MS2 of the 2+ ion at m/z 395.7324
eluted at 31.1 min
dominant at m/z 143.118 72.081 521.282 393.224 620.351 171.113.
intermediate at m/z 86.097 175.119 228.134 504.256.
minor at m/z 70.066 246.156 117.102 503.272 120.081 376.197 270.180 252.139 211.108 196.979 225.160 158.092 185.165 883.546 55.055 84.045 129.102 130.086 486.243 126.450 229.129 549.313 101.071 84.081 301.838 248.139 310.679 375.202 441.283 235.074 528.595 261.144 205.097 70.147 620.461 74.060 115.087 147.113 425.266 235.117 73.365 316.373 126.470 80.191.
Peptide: GLVQFAR
Probability correct: 0.99
Modified residues: none
Elemental formula: C36H59N11O9
Intensity explained: 87%
Bonds covered: 5 of 6
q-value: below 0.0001
Taxon: Sordaria macrospora
Measured neutral mass: 789.450 Da
Order taken from the database: G1-L2
Labelled peaks: 72.081 immonium V, 84.045 immonium Q-NH3, 86.097 immonium L/I, 101.071 immonium Q, 120.081 immonium F, 143.118 a(2)+, 158.092 y(1)-NH3+, 171.113 b(2)+, 175.119 y(1)+, 228.134 internal VQ, 229.129 y(2)-NH3+, 246.156 y(2)+, 261.144 y(4)++, 270.180 b(3)+, 310.679 y(5)++, 375.202 internal VQF, 376.197 y(3)-NH3+, 393.224 y(3)+, 503.272 y(4)-H2O+, 504.256 y(4)-NH3+, 521.282 y(4)+, 620.351 y(5)+

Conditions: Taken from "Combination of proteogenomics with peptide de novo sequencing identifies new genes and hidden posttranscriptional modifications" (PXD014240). This sample is of Sordaria macrospora origin. Sample conditions: strain: R19027 (wild type); genotype: wild type; genome: PRJNA391581; material: mycelium; time: 7 days; medium: BMM liquid medium; method: trypsin digestion, pH 8. Proteolysis was carried out with trypsin.